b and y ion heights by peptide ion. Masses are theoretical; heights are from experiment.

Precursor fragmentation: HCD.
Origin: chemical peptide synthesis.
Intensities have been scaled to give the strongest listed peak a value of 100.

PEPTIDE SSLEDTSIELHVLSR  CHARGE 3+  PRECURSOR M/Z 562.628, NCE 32
853.489: 100 <y(7)>;
611.362: 81 <y(5)>;
635.344: 67 <y(11) 2+>;
699.865: 61 <y(12) 2+>;
375.235: 47 <y(3)>;
724.446: 43 <y(6)>;
175.071: 42 <b(2)>;
474.303: 42 <y(4)>;
577.830: 38 <y(10) 2+>;
527.306: 30 <y(9) 2+>;
966.573: 26 <y(8)>;
175.119: 23 <y(1)>;
1053.605: 22 <y(9)>;
262.151: 22 <y(2)>;
427.248: 18 <y(7) 2+>;
756.407: 17 <y(13) 2+>;
483.790: 17 <y(8) 2+>;
306.185: 13 <y(5) 2+>;
362.727: 11 <y(6) 2+>;
1154.653: 9 <y(10)>;
288.155: 8 <b(3)>;
417.198: 6 <b(4)>

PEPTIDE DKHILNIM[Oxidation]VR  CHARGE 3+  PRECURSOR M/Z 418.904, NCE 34
421.223: 100 <y(3)>;
494.272: 67 <b(4)>;
381.188: 58 <b(3)>;
274.187: 56 <y(2)>;
175.119: 47 <y(1)>;
534.307: 39 <y(4)>;
648.350: 38 <y(5)>;
607.356: 30 <b(5)>;
244.129: 15 <b(2)>;
267.657: 14 <y(4) 2+>;
721.399: 12 <b(6)>;
361.203: 11 <b(6) 2+>;
191.098: 6 <b(3) 2+>;
761.434: 6 <y(6)>;
304.182: 6 <b(5) 2+>;
417.745: 5 <b(7) 2+>;
247.640: 4 <b(4) 2+>;
506.292: 3 <y(8) 2+>;
874.518: 1 <y(7)>;
324.679: 1 <y(5) 2+>;
570.340: 1 <y(9) 2+>;
834.483: 1 <b(7)>;
491.263: 1 <b(8) 2+>

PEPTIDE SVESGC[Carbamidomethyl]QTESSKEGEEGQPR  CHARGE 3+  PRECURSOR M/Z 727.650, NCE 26
997.921: 100 <y(18) 2+>;
933.400: 63 <y(17) 2+>;
187.108: 51 <b(2)>;
889.884: 33 <y(16) 2+>;
717.329: 14 <y(13) 2+>;
316.150: 14 <b(3)>;
861.373: 11 <y(15) 2+>;
781.358: 9 <y(14) 2+>;
602.284: 9 <y(11) 2+>;
772.358: 9 <y(7)>;
666.805: 7 <y(12) 2+>;
586.294: 5 <y(5)>;
457.252: 5 <y(4)>;
272.172: 4 <y(2)>;
403.182: 4 <b(4)>;
558.768: 4 <y(10) 2+>;
901.401: 3 <y(8)>;
515.252: 2 <y(9) 2+>;
715.337: 2 <y(6)>;
978.383: 1 <b(9)>;
748.293: 1 <b(7)>;
705.296: 1 <b(13) 2+>;
175.119: 1 <y(1)>

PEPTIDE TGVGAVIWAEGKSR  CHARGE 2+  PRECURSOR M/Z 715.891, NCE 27
946.510: 100 <y(8)>;
833.426: 94 <y(7)>;
587.322: 46 <y(11) 2+>;
1045.579: 43 <y(9)>;
647.347: 37 <y(6)>;
485.272: 35 <b(6)>;
1173.637: 31 <y(11)>;
386.203: 28 <b(5)>;
636.857: 23 <y(12) 2+>;
576.310: 16 <y(5)>;
447.267: 16 <y(4)>;
598.356: 16 <b(7)>;
665.367: 10 <y(13) 2+>;
1116.616: 10 <y(10)>;
523.293: 7 <y(9) 2+>;
558.812: 7 <y(10) 2+>;
262.151: 7 <y(2)>;
784.435: 6 <b(8)>;
258.145: 6 <b(3)>;
159.076: 5 <b(2)>;
315.166: 5 <b(4)>;
855.472: 4 <b(9)>;
175.119: 4 <y(1)>;
473.759: 4 <y(8) 2+>;
984.515: 3 <b(10)>;
1272.706: 1 <y(12)>

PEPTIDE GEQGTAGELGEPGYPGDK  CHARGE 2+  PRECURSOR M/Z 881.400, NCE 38
416.214: 100 <y(4)>;
733.352: 44 <y(7)>;
187.071: 13 <b(2)>;
319.161: 11 <y(3)>;
262.140: 10 <y(2)>;
579.277: 9 <y(5)>;
147.113: 6 <y(1)>;
919.416: 5 <y(9)>;
1032.500: 4 <y(10)>;
315.130: 4 <b(3)>;
636.299: 3 <y(6)>;
1218.564: 3 <y(12)>;
1289.601: 2 <y(13)>;
473.199: 2 <b(5)>;
372.151: 2 <b(4)>

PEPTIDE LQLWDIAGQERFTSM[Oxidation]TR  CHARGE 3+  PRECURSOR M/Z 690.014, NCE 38
242.150: 100 <b(2)>;
175.119: 38 <y(1)>;
857.404: 24 <y(14) 2+>;
764.365: 20 <y(13) 2+>;
706.851: 17 <y(12) 2+>;
914.451: 14 <y(7)>;
913.946: 13 <y(15) 2+>;
650.309: 13 <y(11) 2+>;
355.234: 10 <b(3)>;
276.167: 10 <y(2)>;
614.791: 6 <y(10) 2+>;
522.251: 3 <y(8) 2+>

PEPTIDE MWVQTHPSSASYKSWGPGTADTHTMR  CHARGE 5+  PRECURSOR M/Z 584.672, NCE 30
572.264: 100 <y(11) 2+>;
318.127: 93 <b(2)>;
323.160: 91 <y(5) 2+>;
543.753: 79 <y(10) 2+>;
544.266: 73 <y(4)>;
407.207: 54 <y(3)>;
760.341: 51 <y(6)>;
645.314: 48 <y(5)>;
712.997: 42 <y(20) 3+>;
831.378: 36 <y(7)>;
708.820: 35 <y(13) 2+>;
1068.992: 34 <y(20) 2+>;
272.637: 33 <y(4) 2+>;
563.261: 32 <b(10) 2+>;
665.304: 31 <y(12) 2+>;
1143.521: 28 <y(11)>;
792.366: 25 <y(22) 3+>;
175.119: 23 <y(1)>;
989.447: 23 <y(9)>;
1086.500: 21 <y(10)>;
772.867: 20 <y(14) 2+>;
1020.466: 18 <y(19) 2+>;
380.674: 18 <y(6) 2+>;
545.254: 17 <b(4)>;
758.683: 16 <y(21) 3+>;
306.159: 15 <y(2)>;
868.075: 12 <y(24) 3+>;
417.195: 7 <b(3)>;
835.052: 7 <y(23) 3+>;
759.013: 7 <b(21) 3+>;
854.399: 7 <y(15) 2+>;
880.413: 5 <b(7)>;
416.193: 5 <y(7) 2+>;
680.646: 5 <y(19) 3+>;
515.581: 4 <y(14) 3+>;
466.716: 4 <y(8) 2+>

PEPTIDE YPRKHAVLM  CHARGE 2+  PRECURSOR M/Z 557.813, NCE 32
426.746: 100 <b(7) 2+>;
483.288: 89 <b(8) 2+>;
263.142: 35 <y(2)>;
852.484: 34 <b(7)>;
377.211: 28 <b(6) 2+>;
753.415: 27 <b(6)>;
682.378: 12 <b(5)>;
150.058: 12 <y(1)>;
545.319: 9 <b(4)>;
476.281: 7 <y(8) 2+>;
417.224: 6 <b(3)>;
951.556: 5 <y(8)>;
570.307: 4 <y(5)>;
341.693: 3 <b(5) 2+>;
965.568: 3 <b(8)>

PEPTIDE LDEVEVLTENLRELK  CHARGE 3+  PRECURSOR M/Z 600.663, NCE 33
229.118: 100 <b(2)>;
1002.558: 71 <y(8)>;
1115.642: 51 <y(9)>;
358.161: 48 <b(3)>;
672.380: 47 <y(11) 2+>;
843.949: 43 <y(14) 2+>;
558.325: 34 <y(9) 2+>;
786.436: 33 <y(13) 2+>;
721.914: 32 <y(12) 2+>;
607.859: 29 <y(10) 2+>;
901.510: 23 <y(7)>;
772.468: 20 <y(6)>;
501.783: 17 <y(8) 2+>;
1214.710: 17 <y(10)>;
260.197: 16 <y(2)>;
147.113: 14 <y(1)>;
1343.753: 11 <y(11)>;
457.229: 8 <b(4)>;
545.341: 6 <y(4)>;
658.425: 6 <y(5)>;
451.259: 2 <y(7) 2+>;
586.272: 2 <b(5)>;
685.340: 2 <b(6)>;
389.239: 1 <y(3)>